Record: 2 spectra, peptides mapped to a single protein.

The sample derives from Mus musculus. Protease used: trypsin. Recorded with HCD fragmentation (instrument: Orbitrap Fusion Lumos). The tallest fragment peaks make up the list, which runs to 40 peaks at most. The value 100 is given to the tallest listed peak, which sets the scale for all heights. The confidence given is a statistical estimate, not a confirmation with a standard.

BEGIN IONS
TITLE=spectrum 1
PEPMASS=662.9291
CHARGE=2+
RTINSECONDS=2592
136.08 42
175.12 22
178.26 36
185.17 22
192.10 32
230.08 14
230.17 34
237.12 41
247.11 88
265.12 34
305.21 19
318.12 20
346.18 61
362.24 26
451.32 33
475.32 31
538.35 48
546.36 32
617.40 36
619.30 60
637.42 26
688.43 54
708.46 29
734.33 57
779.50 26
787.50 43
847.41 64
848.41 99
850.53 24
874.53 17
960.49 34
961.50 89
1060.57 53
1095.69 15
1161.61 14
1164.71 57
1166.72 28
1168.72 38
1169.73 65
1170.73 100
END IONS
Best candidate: (+304.21)-GIAAAVSK(+304.21) - 0.99
Assignments:
451.32,y(1)+
538.35,y(2)+
637.42,y(3)+
708.46,y(4)+
779.50,y(5)+
850.53,y(6)+
362.24,b(1)+
475.32,b(2)+
546.36,b(3)+
617.40,b(4)+
688.43,b(5)+
787.50,b(6)+
874.53,b(7)+
305.21,whole tag

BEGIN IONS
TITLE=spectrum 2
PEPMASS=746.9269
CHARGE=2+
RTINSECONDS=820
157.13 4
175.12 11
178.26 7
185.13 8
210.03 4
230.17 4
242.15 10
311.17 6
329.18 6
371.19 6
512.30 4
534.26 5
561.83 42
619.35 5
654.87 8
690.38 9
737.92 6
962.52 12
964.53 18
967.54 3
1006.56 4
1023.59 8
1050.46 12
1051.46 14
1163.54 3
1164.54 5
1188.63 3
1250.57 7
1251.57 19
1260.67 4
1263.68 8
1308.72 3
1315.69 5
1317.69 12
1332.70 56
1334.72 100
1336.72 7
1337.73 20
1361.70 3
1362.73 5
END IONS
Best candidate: LAADVGK(+304.21)GSSQR - 0.99
Assignments:
175.12,y(1)+
534.26,y(5)+
1023.59,y(7)+
512.30,y(7)++
561.83,y(8)++
619.35,y(9)++
1308.72,y(10)+
654.87,y(10)++
690.38,y(11)++
185.13,b(2)+
371.19,b(4)+
1006.56,y(7)-NH3+
1362.73,y(11)-NH3+
157.13,a(2)+
737.92,p-H2O++

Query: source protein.
ADP/ATP translocase 1 (Slc25a4, P48962).

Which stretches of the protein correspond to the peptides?
GIAAAVSK (16-23), LAADVGKGSSQR (141-152).

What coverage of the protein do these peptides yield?
Residues covered: 20; residues in the protein: 298; coverage: 7%.